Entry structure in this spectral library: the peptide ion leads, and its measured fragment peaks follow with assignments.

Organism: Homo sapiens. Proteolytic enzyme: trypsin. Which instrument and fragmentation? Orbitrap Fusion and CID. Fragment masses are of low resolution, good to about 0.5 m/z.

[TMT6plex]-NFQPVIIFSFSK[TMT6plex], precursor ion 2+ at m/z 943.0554
344.21 [129] (b1)
376.21 [114] (y1)
463.54 [208] (y2 or a2)
491.29 [212] (b2)
591.27 [112] (a3)
619.32 [554] (b3)
620.33 [207] (b3 isotope)
697.47 [121] (y4)
815.33 [172] (b5)
816.47 [139]
838.45 [122]
840.24 [519]
844.49 [309] (y5)
845.43 [180] (y5 isotope)
855.71 [225]
856.35 [197]
860.62 [121]
861.77 [138]
865.64 [185]
866.37 [113]
871.44 [115]
872.40 [129]
878.08 [583]
881.34 [305]
887.89 [143]
891.16 [637]
892.16 [233]
896.69 [215]
899.38 [819]
900.18 [553]
901.48 [119]
902.54 [249]
903.39 [157]
904.24 [244]
904.92 [305]
906.10 [1000]
907.25 [222]
908.00 [138]
908.80 [163]
910.55 [632] (b6-H2O)
912.31 [137]
913.32 [260]
914.39 [299]
915.44 [222]
917.26 [383]
919.99 [218]
921.36 [151]
922.94 [380]
923.83 [299]
924.79 [292]
925.55 [148]
926.33 [312]
927.48 [359]
928.58 [235]
929.62 [172]
934.81 [261]
957.50 [186] (y6)
958.57 [136] (y6 isotope)
1041.67 [150] (b7)
1042.88 [130]
1266.84 [416] (y9)
1267.89 [808]
1396.01 [133]
1728.11 [203]
How sure: 99%

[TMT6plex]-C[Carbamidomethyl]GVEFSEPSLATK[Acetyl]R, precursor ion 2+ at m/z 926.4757
390.14 [145] (b1)
447.18 [115] (b2)
518.23 [111] (a3)
546.18 [193] (b3)
675.26 [414] (b4)
677.36 [100]
813.19 [131]
814.38 [1000] (y7)
815.54 [169] (y7 isotope)
822.38 [255] (b5)
846.46 [105]
855.18 [113]
864.17 [125]
867.41 [122]
869.11 [97]
872.34 [121]
873.30 [124]
877.70 [121]
880.08 [103]
881.06 [197]
882.10 [94]
883.18 [237]
884.86 [91]
885.88 [195]
888.13 [276]
889.73 [195]
890.48 [154]
891.12 [124]
892.13 [125]
894.48 [493]
895.84 [225]
896.71 [96]
897.66 [122]
899.18 [235]
900.15 [173]
901.08 [127]
902.84 [109]
904.20 [456]
905.30 [201]
906.05 [186]
907.19 [331]
908.43 [659]
909.32 [459]
910.12 [475]
911.42 [165]
914.47 [214]
917.52 [297] (precursor-H2O++)
943.45 [102] (y8)
961.86 [101]
1003.20 [117]
1010.42 [114]
1020.39 [181] (b7-H2O)
1030.57 [260] (y9)
1038.55 [907] (b7)
1082.44 [112]
1177.61 [334] (y10)
1306.83 [317] (y11)
1406.73 [102] (b11)
1462.79 [221] (y13)
1693.84 [123]
1694.84 [215]
1695.75 [105]
1696.80 [93]
1697.80 [100]
How sure: 99%